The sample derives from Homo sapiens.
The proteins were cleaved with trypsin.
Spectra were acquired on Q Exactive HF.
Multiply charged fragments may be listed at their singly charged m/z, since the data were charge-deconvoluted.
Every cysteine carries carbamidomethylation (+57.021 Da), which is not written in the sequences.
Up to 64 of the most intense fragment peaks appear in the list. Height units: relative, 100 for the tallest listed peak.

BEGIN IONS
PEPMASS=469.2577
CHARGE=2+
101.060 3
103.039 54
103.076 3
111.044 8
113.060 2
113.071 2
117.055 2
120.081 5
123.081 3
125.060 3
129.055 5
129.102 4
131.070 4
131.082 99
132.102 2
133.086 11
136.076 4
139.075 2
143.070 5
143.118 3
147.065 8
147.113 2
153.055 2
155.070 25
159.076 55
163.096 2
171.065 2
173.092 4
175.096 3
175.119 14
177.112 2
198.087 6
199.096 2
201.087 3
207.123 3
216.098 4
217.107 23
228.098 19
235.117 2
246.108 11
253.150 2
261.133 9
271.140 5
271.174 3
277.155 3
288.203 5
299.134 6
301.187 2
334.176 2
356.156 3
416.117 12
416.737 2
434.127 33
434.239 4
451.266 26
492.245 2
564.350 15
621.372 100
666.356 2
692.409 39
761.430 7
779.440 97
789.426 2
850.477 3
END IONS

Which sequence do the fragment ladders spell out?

For the precursor at m/z 469.2577 in charge state 2+, the neutral mass is 936.501 Da.

Stepping through the y ions from the C-terminus, beginning from water plus a proton (19.018):
y1 175.119: +156.101 = R
y2 288.203: +113.084 = L/I
y3 451.266: +163.063 = Y
y4 564.350: +113.084 = L/I
y5 621.372: +57.022 = G
y6 692.409: +71.037 = A
y7 779.440: +87.031 = S
y8 850.477: +71.037 = A
The whole peptide (MH+) lies 87.03 above the last y ion, matching S

b series (read from the N-terminus; start 1.007, a proton):
b2 159.076: +158.069 = a gap that fits A + S, or G + T (order open)
b3 246.108: +87.032 = S

Spectrum assigned to SASAGLYLR (calc. 936.503 Da). The masses do not tell L from I, so that choice is not read from the ladders.

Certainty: confident
Peaks accounted for:
y5: 621.37
a2: 131.08
y7: 779.44
b2: 159.08
y6: 692.41
y3: 451.27
b3-H2O: 228.10
y4: 564.35
y1: 175.12
b3: 246.11
y7-H2O: 761.43
b4-H2O: 299.13
internal-SAG-H2O: 198.09
y2: 288.20
internal-SAG: 216.10
immonium Y: 136.08
y3-NH3: 434.24
y2-NH3: 271.17
b5-H2O: 356.16
internal-LY: 277.16
y8: 850.48
y8-H2O++: 416.74
internal-GLY: 334.18